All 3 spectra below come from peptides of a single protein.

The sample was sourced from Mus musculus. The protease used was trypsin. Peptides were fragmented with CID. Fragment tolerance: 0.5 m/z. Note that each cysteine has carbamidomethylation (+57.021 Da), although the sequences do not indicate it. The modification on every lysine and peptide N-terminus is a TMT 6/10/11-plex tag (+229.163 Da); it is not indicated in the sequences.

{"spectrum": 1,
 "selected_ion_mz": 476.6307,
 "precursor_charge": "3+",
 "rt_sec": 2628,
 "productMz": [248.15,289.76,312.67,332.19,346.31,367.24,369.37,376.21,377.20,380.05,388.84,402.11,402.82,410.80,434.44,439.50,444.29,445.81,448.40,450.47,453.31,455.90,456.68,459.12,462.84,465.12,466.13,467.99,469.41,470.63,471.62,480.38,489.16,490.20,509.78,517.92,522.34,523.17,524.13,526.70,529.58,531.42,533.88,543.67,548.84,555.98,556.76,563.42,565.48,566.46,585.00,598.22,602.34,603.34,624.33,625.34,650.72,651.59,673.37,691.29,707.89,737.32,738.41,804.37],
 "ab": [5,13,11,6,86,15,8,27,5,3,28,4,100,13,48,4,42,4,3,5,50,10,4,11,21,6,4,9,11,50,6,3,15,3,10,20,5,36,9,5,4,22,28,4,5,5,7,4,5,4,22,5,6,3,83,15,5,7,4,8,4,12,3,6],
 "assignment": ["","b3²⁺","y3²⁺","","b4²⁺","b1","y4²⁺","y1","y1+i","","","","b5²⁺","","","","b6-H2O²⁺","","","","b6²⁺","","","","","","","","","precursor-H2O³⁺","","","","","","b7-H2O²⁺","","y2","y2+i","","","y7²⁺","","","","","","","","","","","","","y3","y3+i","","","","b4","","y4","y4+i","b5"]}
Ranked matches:
#1 HPNIITFK - 0.99

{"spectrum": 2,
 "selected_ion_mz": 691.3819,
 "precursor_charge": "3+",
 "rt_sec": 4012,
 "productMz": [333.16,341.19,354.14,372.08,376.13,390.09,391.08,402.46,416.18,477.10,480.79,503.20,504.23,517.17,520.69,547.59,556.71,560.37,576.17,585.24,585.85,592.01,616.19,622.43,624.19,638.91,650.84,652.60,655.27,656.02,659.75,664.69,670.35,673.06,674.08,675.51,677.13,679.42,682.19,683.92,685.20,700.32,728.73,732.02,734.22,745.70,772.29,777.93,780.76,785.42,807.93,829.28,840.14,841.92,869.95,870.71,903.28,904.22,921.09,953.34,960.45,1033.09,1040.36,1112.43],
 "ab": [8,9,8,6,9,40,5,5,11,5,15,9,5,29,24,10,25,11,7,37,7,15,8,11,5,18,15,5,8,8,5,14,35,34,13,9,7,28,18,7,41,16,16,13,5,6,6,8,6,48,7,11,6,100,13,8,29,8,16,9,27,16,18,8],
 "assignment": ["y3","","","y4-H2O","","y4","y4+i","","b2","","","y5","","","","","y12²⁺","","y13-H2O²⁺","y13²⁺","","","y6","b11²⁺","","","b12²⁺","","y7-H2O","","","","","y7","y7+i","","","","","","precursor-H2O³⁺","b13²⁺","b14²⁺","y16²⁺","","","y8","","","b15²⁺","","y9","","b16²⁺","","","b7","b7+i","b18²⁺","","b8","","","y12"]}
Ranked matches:
#1 GEPPPPVGPGEGVGLLGTGR - 0.99

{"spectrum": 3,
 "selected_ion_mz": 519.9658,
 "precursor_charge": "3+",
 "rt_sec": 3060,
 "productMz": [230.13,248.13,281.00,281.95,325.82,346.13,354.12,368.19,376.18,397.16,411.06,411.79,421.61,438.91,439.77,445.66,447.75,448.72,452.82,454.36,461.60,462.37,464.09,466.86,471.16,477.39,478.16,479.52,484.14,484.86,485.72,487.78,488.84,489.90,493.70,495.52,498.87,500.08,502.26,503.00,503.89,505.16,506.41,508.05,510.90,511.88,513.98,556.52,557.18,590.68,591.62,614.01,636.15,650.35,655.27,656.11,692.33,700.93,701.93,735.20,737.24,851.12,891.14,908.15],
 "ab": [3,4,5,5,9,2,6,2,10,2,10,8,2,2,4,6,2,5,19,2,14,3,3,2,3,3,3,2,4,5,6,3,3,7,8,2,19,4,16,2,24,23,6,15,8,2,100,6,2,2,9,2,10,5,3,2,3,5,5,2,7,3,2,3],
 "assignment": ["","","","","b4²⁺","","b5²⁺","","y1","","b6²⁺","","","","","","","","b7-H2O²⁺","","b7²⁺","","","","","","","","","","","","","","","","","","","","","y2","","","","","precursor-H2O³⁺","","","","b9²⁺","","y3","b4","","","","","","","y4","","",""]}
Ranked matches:
#1 GLLHGNTMEK - 0.98

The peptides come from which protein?
Mitogen-activated protein kinase kinase kinase 12 (Map3k12, Q60700).

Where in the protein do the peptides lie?
HPNIITFK (203-210), GLLHGNTMEK (512-521), GEPPPPVGPGEGVGLLGTGR (696-715).

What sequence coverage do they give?
That is 38 of 888 residues, so 4%.